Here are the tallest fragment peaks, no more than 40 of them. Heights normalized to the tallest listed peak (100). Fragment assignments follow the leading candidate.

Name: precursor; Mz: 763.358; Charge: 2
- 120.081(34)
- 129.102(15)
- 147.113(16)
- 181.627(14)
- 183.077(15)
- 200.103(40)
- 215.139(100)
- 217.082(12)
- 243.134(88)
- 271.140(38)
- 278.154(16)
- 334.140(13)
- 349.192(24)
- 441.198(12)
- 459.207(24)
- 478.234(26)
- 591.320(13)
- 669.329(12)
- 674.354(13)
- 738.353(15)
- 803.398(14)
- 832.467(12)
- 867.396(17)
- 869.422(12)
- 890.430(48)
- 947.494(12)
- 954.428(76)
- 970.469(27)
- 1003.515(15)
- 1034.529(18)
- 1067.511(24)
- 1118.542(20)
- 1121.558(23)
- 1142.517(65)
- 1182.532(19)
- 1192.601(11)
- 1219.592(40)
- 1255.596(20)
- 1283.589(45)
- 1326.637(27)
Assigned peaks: 129.10 is y1-H2O | 147.11 is y1 | 215.14 is a2 | 217.08 is int. TD | 243.13 is b2 | 278.15 is y2 | 349.19 is y3 | 441.20 is b4-H2O | 459.21 is b4 | 478.23 is y4 | 591.32 is y5 | 674.35 is y6-CH4SO | 738.35 is y6 | 803.40 is y7-CH4SO | 867.40 is y7 | 890.43 is y8-CH4SO | 954.43 is y8 | 1003.52 is y9-CH4SO | 1067.51 is y9 | 1118.54 is y10-CH4SO | 1182.53 is y10 | 1219.59 is y11-CH4SO | 1283.59 is y11
Interpretation: IETDLSEM(+15.99)IEAMK (99%)
Mods: oxidation on M8
Molecular formula: C63H108N14O25S2
Monoisotopic mass: 1524.7051 Da
Explained intensity: 64%
Backbone bonds with an ion: 11 of 12
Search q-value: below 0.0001
Neutral mass: 1524.701 Da
Likely interfering peptide: AQALGDTSSLEFMR (2+, m/z 763.37): 200.10 is b2 | 271.14 is b3 | 869.42 is y7 | 970.47 is y8 | 1142.52 is y10 | 1255.60 is y11 | 1326.64 is y12

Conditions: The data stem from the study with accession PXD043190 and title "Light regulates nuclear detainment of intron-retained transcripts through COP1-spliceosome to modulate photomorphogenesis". Derived from Arabidopsis thaliana. Experimental condition: genotype: DCS2 overexpression (YFP tag); treatment: immunoprecipitation bait DCS2 (YFP tag). The proteins had been digested by trypsin. Mass spectrometer Orbitrap Fusion, fragmentation HCD.